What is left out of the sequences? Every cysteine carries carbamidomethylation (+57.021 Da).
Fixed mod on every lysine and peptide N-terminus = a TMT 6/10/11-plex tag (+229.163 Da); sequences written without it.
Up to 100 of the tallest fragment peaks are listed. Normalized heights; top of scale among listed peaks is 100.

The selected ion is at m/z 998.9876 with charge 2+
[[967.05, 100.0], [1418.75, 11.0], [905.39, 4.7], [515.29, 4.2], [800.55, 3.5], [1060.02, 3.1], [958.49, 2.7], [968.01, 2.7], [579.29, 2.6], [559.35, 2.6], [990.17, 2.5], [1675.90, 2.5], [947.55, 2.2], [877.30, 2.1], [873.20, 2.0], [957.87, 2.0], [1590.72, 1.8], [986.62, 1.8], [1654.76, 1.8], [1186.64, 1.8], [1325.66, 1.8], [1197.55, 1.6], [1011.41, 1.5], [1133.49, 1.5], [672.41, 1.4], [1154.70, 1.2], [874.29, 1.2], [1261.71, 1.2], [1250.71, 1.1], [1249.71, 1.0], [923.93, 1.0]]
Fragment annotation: 579.29: y4, 559.35: b3, 672.41: b4, 800.55: b5, 986.62: b6, 1418.75: b10, 1675.90: b12, 1154.70: b8-H2O, 958.49: a6, 990.17: p-H2O++
Ranked matches:
1. ISELQWSVMDQEM[Oxidation]R (0.99)
Monoisotopic mass: 1995.9597 Da
Matched intensity: 18%
Protein: Mitotic spindle assembly checkpoint protein MAD1 (MAD1L1, Q9Y6D9)
Organism: Homo sapiens
Measured neutral mass: 1995.961 Da
Residues the ladder does not order: I1-E3, S7-D10, Q11-E12, M13-R14

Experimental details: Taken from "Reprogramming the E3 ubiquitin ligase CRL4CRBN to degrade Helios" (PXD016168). The sample comes from Homo sapiens. Sample details: run type: fraction series; strain: Jurkat; material: cells; health: T-cell acute lymphoblastic leukemia cell line; time: 4 hours; tmt channels: vehicle (DMSO) x3, ALV1 1 µM, ALV2 1 µM; fraction: 22. Digestion: trypsin. Spectra were recorded on Orbitrap Fusion Lumos using CID fragmentation. Fragment m/z values are accurate only to about 0.5.